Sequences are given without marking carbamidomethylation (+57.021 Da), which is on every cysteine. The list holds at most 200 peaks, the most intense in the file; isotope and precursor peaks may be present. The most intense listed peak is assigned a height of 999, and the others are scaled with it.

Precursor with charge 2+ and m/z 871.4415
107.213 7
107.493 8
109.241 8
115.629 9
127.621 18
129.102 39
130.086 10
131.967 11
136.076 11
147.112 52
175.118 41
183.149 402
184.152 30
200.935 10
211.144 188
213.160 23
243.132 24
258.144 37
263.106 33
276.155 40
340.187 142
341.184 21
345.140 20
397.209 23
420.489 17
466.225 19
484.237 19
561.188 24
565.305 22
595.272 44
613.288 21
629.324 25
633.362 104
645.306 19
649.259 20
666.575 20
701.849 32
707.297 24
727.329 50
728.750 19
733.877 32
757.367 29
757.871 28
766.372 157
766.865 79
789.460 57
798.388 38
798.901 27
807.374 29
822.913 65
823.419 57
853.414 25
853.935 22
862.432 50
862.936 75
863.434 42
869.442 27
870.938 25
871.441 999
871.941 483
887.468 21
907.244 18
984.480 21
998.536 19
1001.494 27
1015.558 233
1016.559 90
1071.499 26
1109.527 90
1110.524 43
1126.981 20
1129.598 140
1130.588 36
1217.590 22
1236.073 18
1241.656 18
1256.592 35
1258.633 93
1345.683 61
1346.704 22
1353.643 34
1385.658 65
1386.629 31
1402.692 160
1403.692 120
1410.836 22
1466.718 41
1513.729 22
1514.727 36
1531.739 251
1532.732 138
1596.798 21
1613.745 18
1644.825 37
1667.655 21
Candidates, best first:
  PIEGSENPERPFLEK (99%)
Modified residues: none; Theoretical neutral mass: 1740.8683 Da; Intensity explained: 83%; Measured neutral mass: 1740.868 Da; Order taken from the database: P8-E9, P11-F12
Peak labels: 129.102 y1-18, 130.086 y1-17, 147.112 y1, 183.149 a2, 184.152 a2 13C, 211.144 b2, 243.132 IE internal, 258.144 y2-18, 276.155 y2, 340.187 b3, 397.209 b4, 466.225 b5-18, 484.237 b5, 565.305 y9^2, 595.272 b6-18, 613.288 b6, 633.362 y5, 701.849 y12^2, 727.329 b7, 733.877 b13^2, 757.367 y13-18^2, 757.871 y13-18^2 13C, 766.372 y13^2, 789.460 y6, 798.388 b14^2, 822.913 y14^2, 823.419 y14^2 13C, 862.432 prec-18^2, 862.936 prec-17^2, 863.434 prec-17^2 13C, 871.441 prec^2, 871.941 prec^2 13C, 998.536 y8-17, 1015.558 y8, 1016.559 y8 13C, 1109.527 b10, 1110.524 b10 13C, 1129.598 y9, 1258.633 y10, 1345.683 y11, 1353.643 b12, 1385.658 y12-17, 1402.692 y12, 1403.692 y12 13C, 1466.718 b13, 1513.729 y13-18, 1514.727 y13-17, 1531.739 y13, 1532.732 y13 13C, 1644.825 y14

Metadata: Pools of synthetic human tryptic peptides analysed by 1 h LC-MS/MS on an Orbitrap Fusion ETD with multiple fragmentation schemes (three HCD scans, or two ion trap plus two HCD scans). Conditions of this sample: run type: standard. The fragmentation method was HCD. No biological sample was used; the peptides were synthesised.